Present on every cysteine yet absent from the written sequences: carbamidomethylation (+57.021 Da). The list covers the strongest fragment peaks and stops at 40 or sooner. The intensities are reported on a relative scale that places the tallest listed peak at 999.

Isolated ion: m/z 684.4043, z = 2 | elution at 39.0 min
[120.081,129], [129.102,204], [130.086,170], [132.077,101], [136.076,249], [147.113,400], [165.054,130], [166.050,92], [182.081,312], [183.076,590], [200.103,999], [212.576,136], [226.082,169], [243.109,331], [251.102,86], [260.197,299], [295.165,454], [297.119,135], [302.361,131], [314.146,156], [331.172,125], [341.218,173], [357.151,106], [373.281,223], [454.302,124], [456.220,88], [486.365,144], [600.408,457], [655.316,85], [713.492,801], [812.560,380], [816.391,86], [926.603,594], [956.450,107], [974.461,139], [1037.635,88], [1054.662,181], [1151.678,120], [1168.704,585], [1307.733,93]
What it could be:
#1 AQNQNVINLLIK - 99%
Modified residues: none; Calculated mass: 1366.7932 Da; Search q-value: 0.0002; Termini: one end was not made by the enzyme
Ion assignments:
129.102  y1-H2O
130.086  y1-NH3
147.113  y1
183.076  b2-NH3
200.103  b2
243.109  int(QN)
260.197  y2
297.119  b3-NH3
314.146  b3
341.218  int(INL)
357.151  int(NQN)
373.281  y3
454.302  int(INLL)
456.220  int(NQNV)
486.365  y4
600.408  y5
655.316  b6
713.492  y6
812.560  y7
926.603  y8
1037.635  y9-NH3
1054.662  y9
1151.678  y10-NH3
1168.704  y10

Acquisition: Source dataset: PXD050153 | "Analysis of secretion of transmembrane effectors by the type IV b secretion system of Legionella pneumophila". The sample is from Legionella pneumophila. Protease for the digest: trypsin. Fragmentation was carried out by HCD, with Q Exactive as the instrument.